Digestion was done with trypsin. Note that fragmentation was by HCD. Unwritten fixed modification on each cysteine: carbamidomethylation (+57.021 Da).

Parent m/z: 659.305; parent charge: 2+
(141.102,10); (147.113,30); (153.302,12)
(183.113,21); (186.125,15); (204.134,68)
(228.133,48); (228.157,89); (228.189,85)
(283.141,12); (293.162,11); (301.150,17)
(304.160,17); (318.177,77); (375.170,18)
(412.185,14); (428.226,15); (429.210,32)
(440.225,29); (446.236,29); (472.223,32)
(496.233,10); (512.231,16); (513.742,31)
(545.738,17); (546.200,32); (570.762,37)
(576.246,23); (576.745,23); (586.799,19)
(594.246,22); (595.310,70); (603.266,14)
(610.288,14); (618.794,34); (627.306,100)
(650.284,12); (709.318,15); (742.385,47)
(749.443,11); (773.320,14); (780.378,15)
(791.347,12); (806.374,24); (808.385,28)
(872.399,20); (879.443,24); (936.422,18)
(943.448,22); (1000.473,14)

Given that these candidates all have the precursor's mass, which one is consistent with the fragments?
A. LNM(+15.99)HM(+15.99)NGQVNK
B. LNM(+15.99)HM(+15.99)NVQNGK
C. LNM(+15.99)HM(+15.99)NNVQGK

Option B, LNM(+15.99)HM(+15.99)NVQNGK. b and y ions with a match: 9 for A, 12 for B and 10 for C.

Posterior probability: 99%
Ion assignments:
147.11 y1
186.13 y2-H2O
204.13 y2
228.13 b2
301.15 y3-NH3
318.18 y3
375.17 b3
428.23 y4-H2O
429.21 y4-NH3
440.23 y8-CH4SO 2+
446.24 y4
472.22 y8 2+
512.23 b4
513.74 y9-CH4SO 2+
545.74 y9 2+
594.25 y10-NH3 2+
627.31 precursor-CH4SO 2+
742.39 y7-CH4SO
773.32 b6
806.37 y7
879.44 y8-CH4SO
943.45 y8